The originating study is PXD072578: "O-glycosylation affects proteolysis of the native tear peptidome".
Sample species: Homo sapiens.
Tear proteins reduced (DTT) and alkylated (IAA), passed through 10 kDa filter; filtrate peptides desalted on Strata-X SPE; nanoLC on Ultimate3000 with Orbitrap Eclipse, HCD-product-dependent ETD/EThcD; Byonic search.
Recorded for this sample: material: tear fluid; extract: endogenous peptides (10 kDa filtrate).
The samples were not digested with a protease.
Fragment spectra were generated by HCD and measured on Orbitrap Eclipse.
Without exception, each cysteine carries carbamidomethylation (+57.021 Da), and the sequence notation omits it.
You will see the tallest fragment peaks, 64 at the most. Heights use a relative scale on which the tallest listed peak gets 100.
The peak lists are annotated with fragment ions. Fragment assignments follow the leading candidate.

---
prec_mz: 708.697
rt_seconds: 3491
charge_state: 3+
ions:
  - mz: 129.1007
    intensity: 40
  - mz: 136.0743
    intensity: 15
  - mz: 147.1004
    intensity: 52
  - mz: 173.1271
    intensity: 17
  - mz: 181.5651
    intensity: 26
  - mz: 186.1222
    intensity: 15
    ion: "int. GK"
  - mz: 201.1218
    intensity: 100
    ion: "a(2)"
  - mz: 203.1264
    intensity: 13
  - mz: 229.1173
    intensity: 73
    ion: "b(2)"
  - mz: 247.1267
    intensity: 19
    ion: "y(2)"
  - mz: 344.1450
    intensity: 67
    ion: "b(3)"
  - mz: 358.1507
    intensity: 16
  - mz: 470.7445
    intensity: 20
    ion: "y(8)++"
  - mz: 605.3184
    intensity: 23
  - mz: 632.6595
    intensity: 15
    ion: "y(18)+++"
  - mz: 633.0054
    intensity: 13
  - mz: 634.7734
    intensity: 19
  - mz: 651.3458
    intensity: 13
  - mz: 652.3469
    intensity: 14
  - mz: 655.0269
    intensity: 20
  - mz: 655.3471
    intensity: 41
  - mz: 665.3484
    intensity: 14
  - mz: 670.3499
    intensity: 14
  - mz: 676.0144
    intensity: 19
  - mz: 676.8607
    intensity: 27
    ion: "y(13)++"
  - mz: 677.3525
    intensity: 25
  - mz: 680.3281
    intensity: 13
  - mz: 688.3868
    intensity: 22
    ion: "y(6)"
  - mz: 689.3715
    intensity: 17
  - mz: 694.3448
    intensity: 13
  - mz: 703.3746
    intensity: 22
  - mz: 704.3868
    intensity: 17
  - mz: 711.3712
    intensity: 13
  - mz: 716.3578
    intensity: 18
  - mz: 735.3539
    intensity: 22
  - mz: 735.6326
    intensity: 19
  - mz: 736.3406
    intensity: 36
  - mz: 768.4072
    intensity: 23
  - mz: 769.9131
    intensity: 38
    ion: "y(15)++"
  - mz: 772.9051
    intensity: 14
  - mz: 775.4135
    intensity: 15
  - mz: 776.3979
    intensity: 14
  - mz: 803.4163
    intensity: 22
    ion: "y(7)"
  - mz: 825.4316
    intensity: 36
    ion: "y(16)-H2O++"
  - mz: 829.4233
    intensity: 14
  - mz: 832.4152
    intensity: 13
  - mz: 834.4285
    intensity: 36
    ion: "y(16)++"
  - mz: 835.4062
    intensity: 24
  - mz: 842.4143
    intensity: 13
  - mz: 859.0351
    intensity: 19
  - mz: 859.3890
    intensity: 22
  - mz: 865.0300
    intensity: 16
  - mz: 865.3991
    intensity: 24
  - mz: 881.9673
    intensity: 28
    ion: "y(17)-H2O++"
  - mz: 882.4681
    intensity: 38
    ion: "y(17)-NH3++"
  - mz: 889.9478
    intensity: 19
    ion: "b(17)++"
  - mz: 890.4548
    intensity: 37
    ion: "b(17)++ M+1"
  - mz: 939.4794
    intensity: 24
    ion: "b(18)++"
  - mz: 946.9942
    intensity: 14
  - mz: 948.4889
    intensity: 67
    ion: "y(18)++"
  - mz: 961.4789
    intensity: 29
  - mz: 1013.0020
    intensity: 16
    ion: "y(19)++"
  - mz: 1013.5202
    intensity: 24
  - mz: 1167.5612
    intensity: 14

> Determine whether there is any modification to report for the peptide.
None to report.

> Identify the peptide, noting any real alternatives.
VEDLESVGKGAVHDVKDVLD (99%)